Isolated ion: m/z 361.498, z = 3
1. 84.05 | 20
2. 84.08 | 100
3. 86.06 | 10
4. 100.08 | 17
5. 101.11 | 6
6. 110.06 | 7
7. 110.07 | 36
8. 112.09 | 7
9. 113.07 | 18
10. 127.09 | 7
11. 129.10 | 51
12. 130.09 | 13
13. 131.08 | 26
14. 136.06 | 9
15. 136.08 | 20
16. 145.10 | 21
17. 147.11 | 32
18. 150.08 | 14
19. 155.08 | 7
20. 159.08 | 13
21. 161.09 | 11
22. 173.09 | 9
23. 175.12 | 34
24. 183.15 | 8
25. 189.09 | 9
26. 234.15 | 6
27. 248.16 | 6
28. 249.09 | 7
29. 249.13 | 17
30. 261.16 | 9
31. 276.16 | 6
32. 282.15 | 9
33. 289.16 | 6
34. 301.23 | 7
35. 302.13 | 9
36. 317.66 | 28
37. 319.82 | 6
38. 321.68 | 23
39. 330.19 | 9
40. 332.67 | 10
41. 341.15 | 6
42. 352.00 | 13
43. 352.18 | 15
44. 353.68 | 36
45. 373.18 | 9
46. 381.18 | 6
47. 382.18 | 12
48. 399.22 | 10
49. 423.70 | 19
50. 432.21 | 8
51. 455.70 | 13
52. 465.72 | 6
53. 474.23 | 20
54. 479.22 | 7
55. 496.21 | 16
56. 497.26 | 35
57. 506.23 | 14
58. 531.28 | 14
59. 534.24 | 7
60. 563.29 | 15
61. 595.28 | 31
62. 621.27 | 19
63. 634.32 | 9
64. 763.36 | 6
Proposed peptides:
  ATM(ox)EHHANR: 99%
Modifications: oxidation on M3; Elemental formula: C42H67N17O15S; Intensity explained: 32%; Cleavages seen: 7 of 8; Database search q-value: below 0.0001; Order not shown by the fragments: H6-A7
Ion assignments:
110.07 → immonium H
497.26 → y4
175.12 → y1
317.66 → y5(2+)
145.10 → a2
84.05 → immonium E-H2O
474.23 → y8-CH4SO(2+)
423.70 → y7-CH4SO(2+)
249.13 → y4(2+)
506.23 → y8(2+)
455.70 → y7(2+)
382.18 → y6(2+)
373.18 → y6-H2O(2+)
173.09 → b2
634.32 → y5
155.08 → b2-H2O
112.09 → immonium R-NH3
289.16 → y2
763.36 → y6

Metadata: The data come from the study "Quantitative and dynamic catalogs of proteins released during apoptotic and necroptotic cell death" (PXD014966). Source species: Homo sapiens. Experimental condition: time: 7 h; method: label-free. Proteins were subjected to digestion with trypsin. Fragmentation was carried out by HCD.